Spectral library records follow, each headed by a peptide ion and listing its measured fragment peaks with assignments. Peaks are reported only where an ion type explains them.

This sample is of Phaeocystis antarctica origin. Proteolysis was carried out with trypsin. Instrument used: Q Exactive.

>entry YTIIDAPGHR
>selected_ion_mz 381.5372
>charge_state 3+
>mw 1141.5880
ProductMz;Relative intensity;annotation
86.097;999;imm. L/I
88.040;52;imm. D
110.072;244;imm. H
112.087;22;imm. R-NH3
136.076;806;imm. Y
155.082;17;internal-PG
158.093;25;y1-NH3
159.077;31;internal-DA-CO
175.119;216;y1
187.072;15;internal-DA
187.144;242;internal-TI-CO
195.088;24;internal-GH
197.128;37;internal-TI-H2O
199.181;147;internal-II-CO
201.124;40;internal-ID-CO
215.139;68;internal-TI
227.176;27;internal-II
229.118;69;internal-ID
233.630;143;y4^2
237.123;123;a2
247.108;48;b2-H2O
265.118;37;b2
269.149;23;y5^2
292.140;16;internal-PGH
300.156;19;internal-IDA
312.178;32;y2
342.203;36;internal-IID
360.191;33;b3-H2O
369.200;98;y3
449.226;31;y4-NH3
466.253;218;y4
520.268;17;y5-NH3
537.289;190;y5
652.316;178;y6
765.401;71;y7
Posterior probability: 99%

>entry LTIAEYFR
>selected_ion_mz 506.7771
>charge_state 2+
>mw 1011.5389
ProductMz;Relative intensity;annotation
74.061;52;imm. T
84.045;65;imm. E-H2O
86.097;999;imm. L/I
102.055;43;imm. E
112.087;27;imm. R-NH3
120.081;200;imm. F
136.075;145;imm. Y
157.133;62;internal-IA-CO
158.092;26;y1-NH3
173.092;26;internal-AE-CO
175.119;137;y1
185.128;43;internal-IA
187.144;160;a2
197.128;68;b2-H2O
201.087;21;internal-AE
215.138;85;b2
305.159;28;y2-NH3
310.212;11;b3-H2O
485.252;50;y3
614.291;46;y4
685.327;142;y5
798.414;79;y6
899.459;24;y7
Posterior probability: 99%